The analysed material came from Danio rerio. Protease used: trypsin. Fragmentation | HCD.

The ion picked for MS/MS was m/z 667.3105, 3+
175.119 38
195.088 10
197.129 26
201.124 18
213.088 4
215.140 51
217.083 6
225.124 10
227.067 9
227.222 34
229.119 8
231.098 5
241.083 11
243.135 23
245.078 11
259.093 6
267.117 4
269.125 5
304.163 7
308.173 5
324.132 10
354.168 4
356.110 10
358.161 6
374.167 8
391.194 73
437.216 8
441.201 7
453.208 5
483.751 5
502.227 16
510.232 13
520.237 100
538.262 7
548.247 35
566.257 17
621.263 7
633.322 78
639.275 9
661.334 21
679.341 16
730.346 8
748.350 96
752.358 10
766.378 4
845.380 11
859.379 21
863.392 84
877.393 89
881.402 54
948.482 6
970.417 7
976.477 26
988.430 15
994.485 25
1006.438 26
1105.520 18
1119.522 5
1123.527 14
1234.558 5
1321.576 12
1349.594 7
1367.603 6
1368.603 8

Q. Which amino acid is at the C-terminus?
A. R = arginine.

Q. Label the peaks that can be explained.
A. 175.119 y1, 195.088 int GH, 201.124 int IS, 215.140 a2, 217.083 int ES, 225.124 b2-H2O, 227.067 int ED-H2O, 229.119 int DL, 231.098 int Q[Deamidated]E-CO, 241.083 int Q[Deamidated]E-H2O, 243.135 b2, 245.078 int ED, 259.093 int Q[Deamidated]E, 304.163 y2, 308.173 int GHI, 324.132 int EGH, 354.168 b3-H2O, 358.161 int DLQ[Deamidated], 374.167 y3-NH3, 391.194 y3, 437.216 int LEGH, 441.201 b8²⁺, 453.208 int HISD, 502.227 y4-H2O, 520.237 y4, 538.262 a5, 548.247 b5-H2O, 566.257 b5, 633.322 y5, 661.334 b6-H2O, 679.341 b6, 730.346 y6-H2O, 748.350 y6, 766.378 b7, 859.379 y7-H2O, 863.392 b8-H2O, 877.393 y7, 881.402 b8, 976.477 b9-H2O, 988.430 y8-H2O, 994.485 b9, 1006.438 y8, 1105.520 b10-H2O, 1119.522 y9, 1123.527 b10, 1234.558 y10, 1321.576 y11, 1349.594 b12-H2O, 1367.603 b12, 1368.603 b12 iso1

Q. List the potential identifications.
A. ELEGHISDLQ[Deamidated]EDLESER
Assignment confidence: high

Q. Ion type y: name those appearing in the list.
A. y1, y2, y3, y4, y5, y6, y7, y8, y9, y10 and y11.